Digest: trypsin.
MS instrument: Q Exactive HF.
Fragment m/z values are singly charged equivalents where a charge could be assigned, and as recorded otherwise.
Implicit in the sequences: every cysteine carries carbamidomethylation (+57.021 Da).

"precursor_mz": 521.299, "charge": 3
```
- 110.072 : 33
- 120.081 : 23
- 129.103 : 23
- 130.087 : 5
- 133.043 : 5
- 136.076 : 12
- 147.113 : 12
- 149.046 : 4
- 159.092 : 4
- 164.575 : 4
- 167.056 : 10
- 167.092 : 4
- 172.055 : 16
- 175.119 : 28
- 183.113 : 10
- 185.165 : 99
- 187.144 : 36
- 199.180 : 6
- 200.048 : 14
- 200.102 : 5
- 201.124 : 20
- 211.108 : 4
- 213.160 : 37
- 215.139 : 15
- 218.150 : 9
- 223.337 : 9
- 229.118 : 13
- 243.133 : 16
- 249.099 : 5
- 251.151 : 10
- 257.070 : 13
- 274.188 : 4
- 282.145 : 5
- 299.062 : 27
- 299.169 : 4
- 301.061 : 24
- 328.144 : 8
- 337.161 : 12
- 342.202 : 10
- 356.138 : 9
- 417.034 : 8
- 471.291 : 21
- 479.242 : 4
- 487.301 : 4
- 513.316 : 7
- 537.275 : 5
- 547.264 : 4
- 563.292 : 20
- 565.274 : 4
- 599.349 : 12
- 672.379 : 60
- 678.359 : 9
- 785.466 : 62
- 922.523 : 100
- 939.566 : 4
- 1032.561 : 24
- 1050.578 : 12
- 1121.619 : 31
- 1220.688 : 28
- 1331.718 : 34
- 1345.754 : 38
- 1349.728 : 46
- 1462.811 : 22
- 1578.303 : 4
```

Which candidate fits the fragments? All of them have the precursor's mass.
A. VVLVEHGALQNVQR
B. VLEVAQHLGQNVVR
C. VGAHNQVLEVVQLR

B = VLEVAQHLGQNVVR. Matched b and y ions stand at 2 for A, 13 for B and 4 for C.

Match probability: 99%
Explained peaks:
- H immonium, 110.072
- y1, 175.119
- a2, 185.165
- int. AQ, 200.102
- int. EV-CO, 201.124
- int. EV-H2O, 211.108
- b2, 213.160
- int. LE-CO, 215.139
- int. EV, 229.118
- int. LE, 243.133
- int. HL, 251.151
- y2, 274.188
- int. VAQ, 299.169
- int. AQH, 337.161
- b3, 342.202
- y4, 487.301
- y6, 672.379
- y7, 785.466
- y8, 922.523
- y9, 1050.578
- y10, 1121.619
- y11, 1220.688
- y12-H2O, 1331.718
- y12, 1349.728
- y13, 1462.811